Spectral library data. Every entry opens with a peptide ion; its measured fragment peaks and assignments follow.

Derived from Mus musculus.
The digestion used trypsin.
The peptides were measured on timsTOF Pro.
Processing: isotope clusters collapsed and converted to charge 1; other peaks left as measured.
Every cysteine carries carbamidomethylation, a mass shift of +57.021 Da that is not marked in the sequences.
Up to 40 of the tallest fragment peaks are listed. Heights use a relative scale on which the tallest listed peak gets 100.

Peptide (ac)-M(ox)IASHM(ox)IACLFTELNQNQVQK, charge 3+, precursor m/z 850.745
- 374.24 [10] y3
- 599.30 [7]
- 616.34 [20] y5
- 744.40 [17] y6
- 745.30 [7] b6
- 841.41 [13] y7-NH3
- 858.44 [48] y7
- 865.42 [8] b8-CH4SO
- 929.42 [39] b8
- 948.44 [6]
- 954.49 [10] y8-NH3
- 971.52 [26] y8
- 998.45 [13]
- 1089.45 [45] b9
- 1100.56 [14] y9
- 1111.52 [13]
- 1174.54 [9] a10
- 1184.59 [9] y10-NH3
- 1201.62 [20] y10
- 1202.53 [18] b10
- 1209.57 [6]
- 1349.59 [11] b11
- 1432.64 [18] b12-H2O
- 1450.65 [19] b12
- 1512.74 [9]
- 1561.68 [9] b13-H2O
- 1698.89 [69]
- 1700.49 [6]
- 1700.90 [100]
- 1704.85 [22]
- 2049.90 [12]
- 2160.95 [10]
- 2458.14 [6]
- 2533.19 [24]
- 2555.22 [9]
- 2575.12 [8]
- 3004.32 [7]
- 3619.71 [23]
- 3625.39 [9]
- 3626.04 [11]
Estimated probability: 0.98

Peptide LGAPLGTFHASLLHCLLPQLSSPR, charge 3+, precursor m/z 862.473
- 339.20 [1] b4
- 559.32 [1] y5
- 687.38 [1] y6
- 784.43 [21] y7
- 846.46 [1] y15^2
- 857.46 [1]
- 864.67 [1]
- 897.51 [1] y8
- 898.52 [2]
- 1010.60 [3] y9
- 1170.63 [1] y10
- 1278.72 [1] b13
- 1307.68 [6] y11
- 1415.77 [2] b14
- 1420.76 [1] y12
- 1447.74 [2]
- 1532.84 [1]
- 1560.83 [3]
- 1575.81 [6] b15
- 1688.89 [6] b16
- 1728.88 [1]
- 1773.97 [1] a17
- 1801.97 [12] b17
- 1828.98 [2] y16
- 1976.05 [2] y17
- 1991.00 [1]
- 2042.97 [2]
- 2078.09 [2]
- 2134.12 [9] y19
- 2137.10 [1]
- 2247.20 [4] y20
- 2344.25 [46] y21
- 2415.29 [8] y22
- 2472.31 [6] y23
- 2566.38 [3]
- 2585.40 [100] p
- 2588.17 [3]
- 2588.88 [1]
- 2590.40 [3]
Estimated probability: 0.99